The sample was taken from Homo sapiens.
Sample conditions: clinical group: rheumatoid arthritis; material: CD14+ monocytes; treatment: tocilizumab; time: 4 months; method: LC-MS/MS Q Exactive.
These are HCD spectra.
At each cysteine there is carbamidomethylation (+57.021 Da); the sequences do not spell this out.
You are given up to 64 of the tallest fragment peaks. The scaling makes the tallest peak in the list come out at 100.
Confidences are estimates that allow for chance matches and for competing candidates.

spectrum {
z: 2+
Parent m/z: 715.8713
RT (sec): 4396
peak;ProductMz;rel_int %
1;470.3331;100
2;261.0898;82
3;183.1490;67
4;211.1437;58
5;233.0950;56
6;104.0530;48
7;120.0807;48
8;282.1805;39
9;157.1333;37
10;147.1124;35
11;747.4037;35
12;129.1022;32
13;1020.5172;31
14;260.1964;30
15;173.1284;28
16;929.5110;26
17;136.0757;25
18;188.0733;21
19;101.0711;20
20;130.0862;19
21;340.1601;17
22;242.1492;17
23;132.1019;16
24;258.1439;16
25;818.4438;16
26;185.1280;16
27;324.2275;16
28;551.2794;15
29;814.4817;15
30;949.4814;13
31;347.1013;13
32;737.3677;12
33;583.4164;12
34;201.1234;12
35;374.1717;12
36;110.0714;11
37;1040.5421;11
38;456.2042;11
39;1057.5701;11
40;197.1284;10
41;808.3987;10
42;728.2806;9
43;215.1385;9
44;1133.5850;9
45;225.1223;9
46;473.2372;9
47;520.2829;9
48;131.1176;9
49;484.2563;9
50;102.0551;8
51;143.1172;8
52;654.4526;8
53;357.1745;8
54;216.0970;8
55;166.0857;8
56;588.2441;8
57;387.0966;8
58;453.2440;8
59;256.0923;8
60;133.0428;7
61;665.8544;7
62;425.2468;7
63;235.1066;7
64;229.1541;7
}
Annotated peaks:
  147.11 y1
  260.20 y2
  470.33 y4
  583.42 y5
  654.45 y6
  814.48 y7
  929.51 y8
  1057.57 y9
  261.09 b2
  374.17 b3
  129.10 y1-H2O
  130.09 y1-NH3
  1040.54 y9-NH3
  520.28 y9-H2O++
  233.10 a2
  282.18 ALP internal
  324.23 LPL internal
  347.10 DCA internal
  357.17 LQD internal
  101.07 Q immonium
  102.06 E immonium
  104.05 M immonium
  133.04 C(cam) immonium
Interpretation: MELQDCALPLLK
Match probability: 99%
Other possibilities: n/a
Modifications: only the fixed ones | Formula: C62H107N15O19S2 | Monoisotopic mass: 1429.7309 Da | Error: -2.0 ppm | Share of listed intensity explained: 47% | Cleavages seen: 9 of 11 | From protein: Malate dehydrogenase, cytoplasmic (MDH1, P40925) | Taxon: Homo sapiens | Precursor neutral mass: 1429.728 Da | Order not shown by the fragments: M1-E2, P9-L10